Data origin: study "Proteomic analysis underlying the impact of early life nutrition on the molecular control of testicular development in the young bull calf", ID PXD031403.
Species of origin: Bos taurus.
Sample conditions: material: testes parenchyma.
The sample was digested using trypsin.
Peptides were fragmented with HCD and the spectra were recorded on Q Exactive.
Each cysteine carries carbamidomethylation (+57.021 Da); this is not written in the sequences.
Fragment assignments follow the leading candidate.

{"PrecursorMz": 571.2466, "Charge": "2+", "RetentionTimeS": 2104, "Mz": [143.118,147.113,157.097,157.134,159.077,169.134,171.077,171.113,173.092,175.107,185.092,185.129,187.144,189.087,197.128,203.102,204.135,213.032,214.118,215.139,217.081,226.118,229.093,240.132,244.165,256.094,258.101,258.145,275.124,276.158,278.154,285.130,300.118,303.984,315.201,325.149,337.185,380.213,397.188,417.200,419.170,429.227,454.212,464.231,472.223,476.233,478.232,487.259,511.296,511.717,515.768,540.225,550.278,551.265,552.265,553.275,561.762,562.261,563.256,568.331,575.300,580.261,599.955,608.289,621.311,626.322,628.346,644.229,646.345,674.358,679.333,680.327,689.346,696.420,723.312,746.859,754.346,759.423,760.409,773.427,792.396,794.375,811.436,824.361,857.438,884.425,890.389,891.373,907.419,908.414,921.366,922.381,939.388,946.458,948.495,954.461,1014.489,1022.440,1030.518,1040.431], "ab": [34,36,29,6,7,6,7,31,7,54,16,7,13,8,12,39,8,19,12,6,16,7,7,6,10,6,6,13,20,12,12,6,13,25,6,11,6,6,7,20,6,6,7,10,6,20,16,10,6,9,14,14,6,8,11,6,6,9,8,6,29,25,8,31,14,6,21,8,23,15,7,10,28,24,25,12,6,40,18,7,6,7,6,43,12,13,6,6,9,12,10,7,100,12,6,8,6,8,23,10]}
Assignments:
y1	147.113
y2	278.154
y3	464.231
y4	551.265
y5	608.289
y6	723.312
y7	824.361
y8	939.388
y9	1040.431
b2	203.102
y9-18^2	511.717
b2-18	185.092
b3-18	300.118
a2	175.107
Possible identities:
- TTDTDGSWMK: 0.99
Mods: none | Molecular formula: C47H72N12O19S | Monoisotopic mass: 1140.4757 Da | Precursor mass error: +2.5 ppm | Backbone bonds with an ion: 9 of 9 | Precursor neutral mass: 1140.479 Da | Order taken from the database: none
Apparently also in the isolation window: HHAAYVNNLNVAEEK [z=3] - b2 275.124, y2 276.158, b4 417.200, y4 476.233, y5 575.300, b5 580.261, b6 679.333, y6 689.346, b8 907.419, y9 1030.518